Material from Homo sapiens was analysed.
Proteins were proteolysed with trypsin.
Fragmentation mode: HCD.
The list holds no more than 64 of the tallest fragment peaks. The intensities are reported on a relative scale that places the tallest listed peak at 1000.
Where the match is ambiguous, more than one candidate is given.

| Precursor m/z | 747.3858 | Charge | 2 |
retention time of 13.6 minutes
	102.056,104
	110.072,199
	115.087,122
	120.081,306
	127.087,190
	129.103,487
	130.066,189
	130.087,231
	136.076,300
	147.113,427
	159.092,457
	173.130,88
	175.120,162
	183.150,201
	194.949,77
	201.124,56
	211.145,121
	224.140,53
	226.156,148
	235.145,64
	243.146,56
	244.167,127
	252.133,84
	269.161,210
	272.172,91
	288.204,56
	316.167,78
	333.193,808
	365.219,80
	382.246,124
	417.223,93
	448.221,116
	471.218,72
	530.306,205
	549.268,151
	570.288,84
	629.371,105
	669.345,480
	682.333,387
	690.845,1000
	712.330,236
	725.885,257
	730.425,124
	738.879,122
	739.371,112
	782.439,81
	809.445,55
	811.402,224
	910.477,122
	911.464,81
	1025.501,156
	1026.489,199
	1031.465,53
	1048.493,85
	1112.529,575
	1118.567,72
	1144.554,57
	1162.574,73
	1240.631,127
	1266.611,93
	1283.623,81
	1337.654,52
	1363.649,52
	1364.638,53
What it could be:
1. [Carbamyl]-IPKSDVVYTDWK (70%)
2. IPK[Carbamyl]SDVVYTDWK (25%)
Localization is not certain.
Protein's organism: Homo sapiens; Observed mass: 1492.757 Da
Interpreted peaks (top candidate): [(333.193, "y2"), (1112.529, "y9"), (129.103, "a1"), (669.345, "y11++"), (159.092, "immonium W"), (147.113, "y1"), (136.076, "immonium Y"), (712.330, "y5"), (130.087, "y1-NH3"), (811.402, "y6"), (1025.501, "y8"), (549.268, "y4"), (226.156, "a2"), (1240.631, "y10"), (382.246, "b3"), (738.879, "parent-NH3++"), (910.477, "y7"), (448.221, "y3"), (782.439, "b7"), (365.219, "b3-NH3"), (316.167, "y2-NH3"), (1144.554, "b10-NH3")]